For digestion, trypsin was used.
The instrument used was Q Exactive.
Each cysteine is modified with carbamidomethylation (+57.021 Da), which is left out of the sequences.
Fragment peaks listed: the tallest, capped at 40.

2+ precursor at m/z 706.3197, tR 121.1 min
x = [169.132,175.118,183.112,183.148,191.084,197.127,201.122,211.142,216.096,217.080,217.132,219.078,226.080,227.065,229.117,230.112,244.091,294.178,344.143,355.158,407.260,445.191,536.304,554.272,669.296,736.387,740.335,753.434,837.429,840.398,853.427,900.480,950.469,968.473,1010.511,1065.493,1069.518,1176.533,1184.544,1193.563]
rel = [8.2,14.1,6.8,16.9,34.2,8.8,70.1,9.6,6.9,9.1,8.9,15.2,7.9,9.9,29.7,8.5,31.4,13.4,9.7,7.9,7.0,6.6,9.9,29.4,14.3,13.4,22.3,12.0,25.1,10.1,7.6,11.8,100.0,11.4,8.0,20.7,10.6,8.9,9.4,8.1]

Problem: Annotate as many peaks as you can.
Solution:
mz,ion
950.47,y8
191.08,a2
244.09,int. QD
554.27,y4
740.34,y6
1065.49,y9
183.15,int. PI-CO
219.08,b2
669.30,y5
175.12,y1
211.14,int. PI
1176.53,y10-NH3
1193.56,y10
853.43,y7
216.10,int. QD-CO

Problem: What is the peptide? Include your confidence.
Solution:
1) SMQDPIADMFTR [secure]